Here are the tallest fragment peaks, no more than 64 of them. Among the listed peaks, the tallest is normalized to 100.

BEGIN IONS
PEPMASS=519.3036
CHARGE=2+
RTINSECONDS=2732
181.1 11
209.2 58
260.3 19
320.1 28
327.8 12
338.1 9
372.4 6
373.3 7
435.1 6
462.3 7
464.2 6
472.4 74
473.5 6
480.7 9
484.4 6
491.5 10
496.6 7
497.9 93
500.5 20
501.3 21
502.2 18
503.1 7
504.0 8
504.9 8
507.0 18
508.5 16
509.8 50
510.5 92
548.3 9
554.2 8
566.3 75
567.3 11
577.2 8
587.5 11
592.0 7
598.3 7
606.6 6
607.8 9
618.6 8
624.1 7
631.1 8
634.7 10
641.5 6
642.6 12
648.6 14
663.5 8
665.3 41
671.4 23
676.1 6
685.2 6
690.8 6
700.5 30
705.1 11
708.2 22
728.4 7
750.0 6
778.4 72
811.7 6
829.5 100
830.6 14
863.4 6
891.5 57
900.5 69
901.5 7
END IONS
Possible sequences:
  HAELDVLLK: 99%
PTMs: none; From protein: Uncharacterized protein (A0A8W8NFL0); Residues: 64-72; Precursor neutral mass: 1036.593 Da; Order taken from the database: none
Assignments:
260.3	y2
373.3	y3
472.4	y4
587.5	y5
700.5	y6
829.5	y7
900.5	y8
209.2	b2
338.1	b3
566.3	b5
665.3	b6
778.4	b7
891.5	b8
320.1	b3-H2O
548.3	b5-H2O
181.1	a2
510.5	precursor-H2O++
473.5	y4 iso1
567.3	b5 iso1
830.6	y7 iso1
901.5	y8 iso1

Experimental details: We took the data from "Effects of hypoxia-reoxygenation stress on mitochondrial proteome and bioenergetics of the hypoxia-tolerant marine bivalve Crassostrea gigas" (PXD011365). This sample is of Magallana gigas origin. The peptides result from digestion with trypsin. Frag. method: CID. MS2 resolution: low (0.5 m/z tolerance).